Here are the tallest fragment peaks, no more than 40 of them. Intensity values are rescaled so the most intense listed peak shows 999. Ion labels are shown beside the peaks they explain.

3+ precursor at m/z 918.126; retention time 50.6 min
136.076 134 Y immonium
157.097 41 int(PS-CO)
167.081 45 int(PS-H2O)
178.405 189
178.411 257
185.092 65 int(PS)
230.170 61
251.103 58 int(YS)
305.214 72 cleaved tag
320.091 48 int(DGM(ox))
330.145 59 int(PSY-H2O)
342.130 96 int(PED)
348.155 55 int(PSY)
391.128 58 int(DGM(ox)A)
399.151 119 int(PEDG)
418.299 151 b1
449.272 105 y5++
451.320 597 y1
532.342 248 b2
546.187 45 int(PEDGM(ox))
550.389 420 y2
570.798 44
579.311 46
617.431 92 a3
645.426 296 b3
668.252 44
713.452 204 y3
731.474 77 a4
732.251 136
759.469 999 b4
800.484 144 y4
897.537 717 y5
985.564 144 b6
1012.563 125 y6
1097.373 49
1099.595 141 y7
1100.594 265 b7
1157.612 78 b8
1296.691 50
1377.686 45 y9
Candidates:
1. (tmtpro)-LNINPEDGM(ox)ADYSDPSYVK(tmtpro) 99%
Modifications: a TMTpro tag on the N-terminus, oxidation on M9 and a TMTpro tag on K19
Theoretical neutral mass: 2751.3559 Da
Explained intensity: 87%
Bonds covered: 15 of 18
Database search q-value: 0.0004
Taxon: Homo sapiens
Stretches of unproven order: P5-E6, M9-A10, D11-Y12

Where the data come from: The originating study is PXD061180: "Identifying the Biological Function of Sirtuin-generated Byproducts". The sample was obtained from Homo sapiens. Recorded for this sample: strain: HCT116; material: cell lysate; extract: soluble fraction after 48-58 °C heat gradient; multiplexed treatments: water control, O-acetyl-ADP-ribose, ADP-ribose, nicotinamide, NAD, AMP (1 mM each). enzyme=trypsin. Fragmentation was carried out by HCD, with Orbitrap Fusion Lumos as the instrument.